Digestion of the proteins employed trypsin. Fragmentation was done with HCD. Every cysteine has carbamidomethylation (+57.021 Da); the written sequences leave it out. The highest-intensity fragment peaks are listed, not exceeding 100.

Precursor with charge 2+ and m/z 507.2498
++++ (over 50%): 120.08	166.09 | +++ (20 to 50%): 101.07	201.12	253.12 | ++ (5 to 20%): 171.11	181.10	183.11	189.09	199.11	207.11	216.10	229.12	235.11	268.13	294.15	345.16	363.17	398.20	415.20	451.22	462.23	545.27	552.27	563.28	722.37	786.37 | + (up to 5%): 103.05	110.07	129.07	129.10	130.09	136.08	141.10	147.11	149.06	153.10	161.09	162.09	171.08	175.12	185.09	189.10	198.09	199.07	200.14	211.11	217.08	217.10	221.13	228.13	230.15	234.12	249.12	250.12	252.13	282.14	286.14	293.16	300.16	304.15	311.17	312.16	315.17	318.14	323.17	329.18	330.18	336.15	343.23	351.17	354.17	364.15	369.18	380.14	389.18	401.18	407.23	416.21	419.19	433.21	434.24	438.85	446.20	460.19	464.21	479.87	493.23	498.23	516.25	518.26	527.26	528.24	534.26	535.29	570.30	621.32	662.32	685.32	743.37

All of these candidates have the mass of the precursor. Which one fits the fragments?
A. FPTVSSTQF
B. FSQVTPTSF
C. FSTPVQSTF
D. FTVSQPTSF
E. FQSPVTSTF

(B)
The counts of b and y ions that match are 2 for A, 9 for B, 5 for C, 6 for D and 3 for E.

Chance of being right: 0.99
Fragment assignments:
* 101.07 = imm Q
* 120.08 = imm F
* 161.09 = int(TS-CO)
* 166.09 = y1
* 171.08 = int(TS-H2O)
* 171.11 = int(TP-CO)
* 181.10 = int(TP-H2O)
* 183.11 = int(VT-H2O)
* 189.09 = int(TS)
* 198.09 = int(SQ-H2O)
* 199.11 = int(TP)
* 200.14 = int(QV-CO)
* 201.12 = int(VT)
* 207.11 = a2
* 216.10 = int(SQ)
* 217.10 = b2-H2O
* 228.13 = int(QV)
* 235.11 = b2
* 253.12 = y2
* 268.13 = int(PTS-H2O)
* 282.14 = int(TPT-H2O)
* 286.14 = int(PTS)
* 300.16 = int(TPT)
* 311.17 = int(QVT-H2O)
* 315.17 = int(SQV)
* 329.18 = int(QVT)
* 336.15 = y3-H2O
* 345.16 = b3-H2O
* 354.17 = y3
* 363.17 = b3
* 416.21 = int(SQVT)
* 433.21 = y4-H2O
* 434.24 = a4
* 451.22 = y4
* 462.23 = b4
* 534.26 = y5-H2O
* 535.29 = a5
* 545.27 = b5-H2O
* 552.27 = y5
* 563.28 = b5
* 743.37 = b7-H2O